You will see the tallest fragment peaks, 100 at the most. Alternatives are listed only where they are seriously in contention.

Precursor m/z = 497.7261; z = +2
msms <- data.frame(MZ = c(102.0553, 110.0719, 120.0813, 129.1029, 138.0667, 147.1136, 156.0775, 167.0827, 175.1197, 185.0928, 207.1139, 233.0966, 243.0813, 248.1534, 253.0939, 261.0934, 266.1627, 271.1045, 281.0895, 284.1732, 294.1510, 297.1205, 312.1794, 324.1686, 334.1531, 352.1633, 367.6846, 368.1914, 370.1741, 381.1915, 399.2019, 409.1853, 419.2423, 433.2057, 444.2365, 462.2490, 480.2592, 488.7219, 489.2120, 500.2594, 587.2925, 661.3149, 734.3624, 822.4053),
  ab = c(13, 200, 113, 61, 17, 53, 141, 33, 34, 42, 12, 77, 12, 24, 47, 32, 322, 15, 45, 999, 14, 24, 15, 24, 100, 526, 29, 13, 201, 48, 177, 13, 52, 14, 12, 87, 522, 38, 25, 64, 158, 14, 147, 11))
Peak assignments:
y1 175.12
y2 312.18
y4 500.26
y5 587.29
y5²⁺ 294.15
y6 734.36
y6²⁺ 367.68
y7²⁺ 433.21
b2 261.09
b2-H2O 243.08
a1 102.06
a2 233.10
p-H2O²⁺ 488.72
p-NH3²⁺ 489.21
imm. H 110.07
imm. F 120.08
Sequence: EMFSTSHR (99%)
Modifications: none | Chemical formula: C41H63N13O14S | Theoretical neutral mass: 993.4338 Da | Precursor mass error: +3.8 ppm | Share of listed intensity explained: 21% | Protein match: Aldehyde ferredoxin oxidoreductase (C3Y92_10990, A0A4P6I1Q1) | Location: 304-311 | Order taken from the database: T5-S6

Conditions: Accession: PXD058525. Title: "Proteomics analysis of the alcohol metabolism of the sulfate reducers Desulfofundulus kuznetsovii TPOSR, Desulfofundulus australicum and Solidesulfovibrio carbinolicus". Conditions of this sample: material: cells; genotype: wild type; treatment: electron donor: methanol; dose: 20 mM; medium: sulfate basal medium with cobalt and vitamin B12; time: mid-exponential phase. The peptides come from proteins digested with trypsin. Precursors were fragmented using HCD; instrument: Orbitrap Exploris 480.